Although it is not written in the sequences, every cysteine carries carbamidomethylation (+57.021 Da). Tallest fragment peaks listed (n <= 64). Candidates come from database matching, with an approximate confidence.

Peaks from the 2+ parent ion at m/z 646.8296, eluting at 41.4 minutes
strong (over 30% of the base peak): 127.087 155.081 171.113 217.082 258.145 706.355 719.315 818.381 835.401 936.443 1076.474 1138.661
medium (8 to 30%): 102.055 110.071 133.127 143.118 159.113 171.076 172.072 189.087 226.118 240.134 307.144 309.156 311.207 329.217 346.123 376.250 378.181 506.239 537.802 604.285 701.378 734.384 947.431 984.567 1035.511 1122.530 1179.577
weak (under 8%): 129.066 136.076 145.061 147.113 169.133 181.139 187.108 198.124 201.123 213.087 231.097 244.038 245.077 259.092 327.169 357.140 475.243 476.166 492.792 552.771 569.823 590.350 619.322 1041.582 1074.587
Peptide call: IGSVTESLQACK
Confidence: 75%
Other possibilities: IGSVTESIQACK (25%)
Mass alone cannot separate the I and L versions.
Identified fragments for the leading candidate:
102.055 → E immonium
143.118 → a2
145.061 → int(GS)
147.113 → y1
159.113 → int(SV-CO)
171.113 → b2
187.108 → int(SV)
189.087 → int(ES-CO)
201.123 → int(VT)
213.087 → int(TE-H2O)
217.082 → int(ES)
231.097 → int(TE)
240.134 → b3-H2O
258.145 → b3
307.144 → y2
378.181 → y3
506.239 → y4
552.771 → y10-H2O^2
619.322 → y5
706.355 → y6
818.381 → y7-NH3
835.401 → y7
936.443 → y8
1035.511 → y9
1179.577 → y11

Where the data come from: The sample was prepared from Homo sapiens. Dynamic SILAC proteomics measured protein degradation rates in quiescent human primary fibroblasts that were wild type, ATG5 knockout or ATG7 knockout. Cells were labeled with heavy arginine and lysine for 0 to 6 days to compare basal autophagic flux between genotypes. Experimental condition: strain: HCA2-hTert; material: primary fibroblasts; genotype: wild type; treatment: heavy SILAC labeling (13C6 Arg, 13C6 Lys); time: 4 days of labeling; medium: SILAC MEM with 15% dialyzed FBS; setting: confluent quiescent culture; fraction: 6. The spectra were recorded with HCD fragmentation.